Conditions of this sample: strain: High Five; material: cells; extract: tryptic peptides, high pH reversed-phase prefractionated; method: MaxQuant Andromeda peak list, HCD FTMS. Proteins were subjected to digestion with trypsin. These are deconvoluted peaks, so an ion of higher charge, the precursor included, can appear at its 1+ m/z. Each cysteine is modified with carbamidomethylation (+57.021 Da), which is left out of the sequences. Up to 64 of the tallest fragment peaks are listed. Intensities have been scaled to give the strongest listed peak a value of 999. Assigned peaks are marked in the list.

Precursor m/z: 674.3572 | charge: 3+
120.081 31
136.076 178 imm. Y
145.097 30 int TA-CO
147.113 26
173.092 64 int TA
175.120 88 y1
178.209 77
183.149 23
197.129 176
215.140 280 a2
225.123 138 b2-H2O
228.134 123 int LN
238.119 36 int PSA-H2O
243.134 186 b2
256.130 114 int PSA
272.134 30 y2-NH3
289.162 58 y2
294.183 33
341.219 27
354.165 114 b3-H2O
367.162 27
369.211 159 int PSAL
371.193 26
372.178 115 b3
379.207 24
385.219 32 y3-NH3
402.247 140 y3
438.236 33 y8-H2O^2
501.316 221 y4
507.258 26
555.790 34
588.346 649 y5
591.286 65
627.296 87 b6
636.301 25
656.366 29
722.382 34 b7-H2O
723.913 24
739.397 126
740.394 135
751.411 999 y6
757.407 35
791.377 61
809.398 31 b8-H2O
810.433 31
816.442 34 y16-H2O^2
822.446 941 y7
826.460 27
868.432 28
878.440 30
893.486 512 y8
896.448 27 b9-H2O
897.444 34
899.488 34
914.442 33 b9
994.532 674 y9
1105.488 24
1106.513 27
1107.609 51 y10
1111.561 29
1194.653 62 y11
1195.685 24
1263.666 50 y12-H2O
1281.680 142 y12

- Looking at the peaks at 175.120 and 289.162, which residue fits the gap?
  It works out to 114.042, which fits asparagine (N) (residue mass 114.043).

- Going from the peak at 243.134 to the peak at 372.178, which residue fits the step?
  They sit 129.044 apart, and that matches glutamate (E) (residue mass 129.043).

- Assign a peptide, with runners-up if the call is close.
  ELEPSALSSLTAAYSVLNR
Posterior probability: 99%
Other possibilities: none found

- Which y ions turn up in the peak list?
  y1, y2, y3, y4, y5, y6, y7, y8, y9, y10, y11 and y12.

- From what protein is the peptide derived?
  Histone PARylation factor 1 (LOC113508537, A0A7E5X2L5, Trichoplusia ni), residues 374 to 392.

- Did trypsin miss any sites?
  It has none.